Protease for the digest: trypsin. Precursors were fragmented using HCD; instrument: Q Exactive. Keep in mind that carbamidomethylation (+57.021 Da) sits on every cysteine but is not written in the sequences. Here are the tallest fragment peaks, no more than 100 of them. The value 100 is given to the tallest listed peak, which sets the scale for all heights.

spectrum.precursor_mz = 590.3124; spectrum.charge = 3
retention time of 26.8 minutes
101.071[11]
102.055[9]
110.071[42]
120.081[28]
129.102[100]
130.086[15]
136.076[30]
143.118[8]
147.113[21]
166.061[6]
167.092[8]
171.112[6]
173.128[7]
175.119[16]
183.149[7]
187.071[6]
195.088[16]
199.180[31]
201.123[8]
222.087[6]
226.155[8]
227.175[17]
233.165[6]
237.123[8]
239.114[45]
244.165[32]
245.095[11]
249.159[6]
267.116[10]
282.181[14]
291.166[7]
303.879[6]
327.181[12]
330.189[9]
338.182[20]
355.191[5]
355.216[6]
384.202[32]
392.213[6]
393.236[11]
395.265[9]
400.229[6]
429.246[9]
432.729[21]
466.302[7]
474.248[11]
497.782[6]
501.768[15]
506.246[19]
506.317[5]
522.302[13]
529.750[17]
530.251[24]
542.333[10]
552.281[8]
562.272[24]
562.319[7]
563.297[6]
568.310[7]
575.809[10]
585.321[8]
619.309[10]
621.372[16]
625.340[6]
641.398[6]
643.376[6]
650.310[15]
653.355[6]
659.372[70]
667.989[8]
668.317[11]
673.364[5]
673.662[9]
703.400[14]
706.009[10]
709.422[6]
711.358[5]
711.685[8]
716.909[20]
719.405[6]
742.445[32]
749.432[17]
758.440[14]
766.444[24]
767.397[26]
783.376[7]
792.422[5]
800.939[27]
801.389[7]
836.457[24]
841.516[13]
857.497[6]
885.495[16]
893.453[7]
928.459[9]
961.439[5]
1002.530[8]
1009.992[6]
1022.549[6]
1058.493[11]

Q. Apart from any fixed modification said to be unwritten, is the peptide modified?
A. Yes, it carries oxidation on M5 and oxidation on M8.

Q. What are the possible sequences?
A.
* RVHLM[Oxidation]NPM[Oxidation]VPGLTGSK (prob. 99%)

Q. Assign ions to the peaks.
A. {"y1": 147.113, "y3": 291.166, "y4": 392.213, "y6": 562.319, "y7": 659.372, "y7^2": 330.189, "y8": 758.440, "y10": 1002.530, "y10^2": 501.768, "b3": 393.236, "b4": 506.317, "b5": 653.355, "b5^2": 327.181, "b6": 767.397, "b6^2": 384.202, "b7^2": 432.729, "b8^2": 506.246, "y1-H2O": 129.102, "y1-NH3": 130.086, "b2-NH3^2": 120.081, "b6-CH4SO": 703.400, "imm H": 110.071}

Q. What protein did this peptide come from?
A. Tyrosine--tRNA ligase, cytoplasmic (YARS1, P54577), residues 207 to 222.

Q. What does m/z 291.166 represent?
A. Ion y3 is the peak at m/z 291.166: the last 3 residues (GSK), charge 1+.